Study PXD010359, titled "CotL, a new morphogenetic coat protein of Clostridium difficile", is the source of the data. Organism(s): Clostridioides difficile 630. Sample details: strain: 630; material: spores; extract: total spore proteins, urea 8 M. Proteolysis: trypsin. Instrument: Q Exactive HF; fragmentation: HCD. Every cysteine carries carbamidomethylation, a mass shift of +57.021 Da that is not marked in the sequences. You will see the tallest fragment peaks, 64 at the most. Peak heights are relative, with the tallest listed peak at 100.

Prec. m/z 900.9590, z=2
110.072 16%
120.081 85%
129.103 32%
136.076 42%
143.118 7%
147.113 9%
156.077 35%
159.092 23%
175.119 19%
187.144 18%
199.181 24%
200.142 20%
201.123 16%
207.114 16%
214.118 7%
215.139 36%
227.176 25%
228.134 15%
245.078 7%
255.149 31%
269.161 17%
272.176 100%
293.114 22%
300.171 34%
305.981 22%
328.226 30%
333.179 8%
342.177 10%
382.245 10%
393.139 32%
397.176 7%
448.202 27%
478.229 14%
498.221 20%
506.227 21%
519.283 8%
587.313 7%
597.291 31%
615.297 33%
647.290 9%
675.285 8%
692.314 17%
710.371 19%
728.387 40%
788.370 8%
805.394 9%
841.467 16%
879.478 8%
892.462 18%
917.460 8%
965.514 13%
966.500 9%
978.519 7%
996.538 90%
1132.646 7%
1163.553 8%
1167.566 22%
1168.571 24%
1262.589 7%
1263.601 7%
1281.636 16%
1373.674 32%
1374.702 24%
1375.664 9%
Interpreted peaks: 156.077: y1+, 269.161: y2+, 382.245: y3+, 996.538: y9+, 300.171: b2+, 805.394: b6+, 978.519: y9-H2O+, 675.285: b5-NH3+, 788.370: b6-NH3+, 272.176: a2+, 393.139: int(YDN), 506.227: int(IYDN), 615.297: int(PDTTTV), 110.072: imm. H, 136.076: imm. Y, 159.092: imm. W
Putative peptide: WIYDNIPDTTTVIIH (90%)
Mods: none
Molecular formula: C84H125N19O25
Calculated monoisotopic mass: 1799.9094 Da
Precursor mass error: -3.3 ppm
Matched intensity: 35%
Bonds covered: 5 of 14
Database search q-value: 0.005
Protein match: SH3 type 3 domain-containing protein (CD630_30070, Q184J8)
Species: Clostridioides difficile
Order not shown by the fragments: W1-I2, Y3-I6, P7-V12